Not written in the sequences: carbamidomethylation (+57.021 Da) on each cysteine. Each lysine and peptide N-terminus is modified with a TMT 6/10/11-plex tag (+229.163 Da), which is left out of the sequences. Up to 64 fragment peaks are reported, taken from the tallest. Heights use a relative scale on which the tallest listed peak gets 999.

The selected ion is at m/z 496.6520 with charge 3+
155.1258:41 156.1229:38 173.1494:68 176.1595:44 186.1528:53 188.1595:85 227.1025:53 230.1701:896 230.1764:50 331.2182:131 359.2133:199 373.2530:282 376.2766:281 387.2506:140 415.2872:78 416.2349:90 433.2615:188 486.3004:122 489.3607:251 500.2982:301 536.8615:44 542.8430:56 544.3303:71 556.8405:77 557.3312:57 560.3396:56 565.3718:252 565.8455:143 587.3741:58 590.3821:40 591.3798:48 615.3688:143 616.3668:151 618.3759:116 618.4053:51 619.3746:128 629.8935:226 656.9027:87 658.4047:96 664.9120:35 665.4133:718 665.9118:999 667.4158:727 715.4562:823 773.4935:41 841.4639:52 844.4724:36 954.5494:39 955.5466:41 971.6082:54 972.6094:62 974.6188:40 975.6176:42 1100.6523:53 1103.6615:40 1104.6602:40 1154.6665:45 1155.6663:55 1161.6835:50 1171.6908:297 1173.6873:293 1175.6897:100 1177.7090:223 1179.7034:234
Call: EGKPELK
Reliability: 99%
PTMs: only the fixed ones | Theoretical neutral mass: 1486.9328 Da | Error: +0.9 ppm | Intensity explained: 34% | Backbone bonds with an ion: 6 of 6 | Source protein: Formin-binding protein 1 (Fnbp1, Q8R511) | Residues: 305-311 | Neutral mass: 1486.934 Da | Stretches of unproven order: none
Fragment matches: {"230.1701": "cleaved tag", "331.2182": "a1", "359.2133": "b1", "376.2766": "y1", "387.2506": "b3(2+)", "416.2349": "b2", "489.3607": "y2", "500.2982": "b5(2+)", "536.8615": "y5(2+)", "556.8405": "b6(2+)", "565.3718": "y6(2+)", "618.4053": "y3", "715.4562": "y4", "773.4935": "b3"}

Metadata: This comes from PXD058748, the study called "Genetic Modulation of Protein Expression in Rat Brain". The specimen is from Rattus norvegicus. Sample conditions: material: whole brain. Digestion enzyme: trypsin. The measurements used Orbitrap Fusion as the mass spectrometer and HCD for fragmentation.